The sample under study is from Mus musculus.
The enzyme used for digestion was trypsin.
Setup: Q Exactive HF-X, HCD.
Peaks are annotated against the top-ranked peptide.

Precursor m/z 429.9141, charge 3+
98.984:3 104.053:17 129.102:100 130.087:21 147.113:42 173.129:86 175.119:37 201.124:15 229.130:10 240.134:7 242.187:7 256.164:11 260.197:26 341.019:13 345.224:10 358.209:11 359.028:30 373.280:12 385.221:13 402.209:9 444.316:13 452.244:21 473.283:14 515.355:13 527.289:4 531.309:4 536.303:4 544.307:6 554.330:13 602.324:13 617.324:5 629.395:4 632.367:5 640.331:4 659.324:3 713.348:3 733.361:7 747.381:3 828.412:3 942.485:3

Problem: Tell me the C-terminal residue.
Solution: It is lysine (K).

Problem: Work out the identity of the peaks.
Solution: 147.113 -> y1 +K, 260.197 -> y2 +I, 373.280 -> y3 +I, 444.316 -> y4 +A, 515.355 -> y5 +A, 629.395 -> y6 +N, 544.307 -> y10++, 201.124 -> b2 +SI, 659.324 -> b6, 129.102 -> y1-H2O, 130.087 -> y1-NH3, 242.187 -> y2-H2O, 942.485 -> y9-NH3, 173.129 -> a2, 256.164 -> int AAI

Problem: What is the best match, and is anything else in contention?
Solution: SIKENSNAAIIK
Assignment confidence: 99%
Could also be: none found

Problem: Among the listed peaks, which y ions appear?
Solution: y1, y2, y3, y4, y5, y6 and y10.

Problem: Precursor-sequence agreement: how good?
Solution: Against the calculated m/z of 429.9137, the error is +0.8 ppm.